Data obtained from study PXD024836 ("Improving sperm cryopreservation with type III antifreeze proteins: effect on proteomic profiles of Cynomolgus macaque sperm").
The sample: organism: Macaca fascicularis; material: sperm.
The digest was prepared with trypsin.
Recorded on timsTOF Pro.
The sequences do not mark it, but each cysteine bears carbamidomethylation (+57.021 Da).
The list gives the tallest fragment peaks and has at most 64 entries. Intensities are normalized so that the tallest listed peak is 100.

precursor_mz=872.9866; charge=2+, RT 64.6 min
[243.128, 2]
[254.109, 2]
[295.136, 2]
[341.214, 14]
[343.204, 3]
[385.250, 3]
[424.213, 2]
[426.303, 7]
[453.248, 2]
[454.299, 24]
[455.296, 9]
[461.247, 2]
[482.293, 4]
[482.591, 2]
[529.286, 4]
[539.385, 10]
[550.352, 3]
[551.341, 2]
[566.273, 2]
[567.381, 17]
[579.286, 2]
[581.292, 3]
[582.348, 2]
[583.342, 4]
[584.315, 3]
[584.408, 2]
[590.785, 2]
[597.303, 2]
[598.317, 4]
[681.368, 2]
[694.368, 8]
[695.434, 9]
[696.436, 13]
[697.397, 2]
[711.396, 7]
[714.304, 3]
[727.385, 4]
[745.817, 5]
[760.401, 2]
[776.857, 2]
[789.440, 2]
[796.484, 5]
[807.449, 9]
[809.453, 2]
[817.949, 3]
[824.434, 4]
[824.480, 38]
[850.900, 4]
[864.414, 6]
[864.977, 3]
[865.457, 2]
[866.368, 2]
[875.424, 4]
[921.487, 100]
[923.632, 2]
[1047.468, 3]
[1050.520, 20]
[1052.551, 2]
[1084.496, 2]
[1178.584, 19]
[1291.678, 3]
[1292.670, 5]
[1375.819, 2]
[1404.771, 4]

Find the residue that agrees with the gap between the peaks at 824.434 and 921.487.
A gap of 97.053 fits proline (P), residue mass 97.053.

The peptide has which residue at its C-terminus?
Arginine, written R.

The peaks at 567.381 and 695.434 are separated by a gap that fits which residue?
For a gap of 128.053, the match is glutamine (Q), with residue mass 128.059.

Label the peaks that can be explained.
921.487 -> y8, 824.480 -> b7, 454.299 -> b4, 1050.520 -> y9, 1178.584 -> y10, 567.381 -> b5, 341.214 -> b3, 539.385 -> a5, 807.449 -> b7-NH3, 695.434 -> b6, 694.368 -> y12-NH3²⁺, 426.303 -> a4, 796.484 -> a7, 529.286 -> y4, 824.434 -> y7, 727.385 -> y6, 1404.771 -> y12, 550.352 -> b5-NH3, 343.204 -> y3, 1291.678 -> y11, 581.292 -> y10-NH3²⁺, 579.286 -> int PPPTW, 461.247 -> y8²⁺

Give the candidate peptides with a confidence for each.
LINLLQEPPPTWAPR - very strong, 99%

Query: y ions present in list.
y3, y4, y6, y7, y8, y9, y10, y11 and y12.

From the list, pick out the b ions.
b3, b4, b5, b6 and b7.

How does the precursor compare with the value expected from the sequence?
Error in ppm: -4.9 (calculated m/z 872.9909).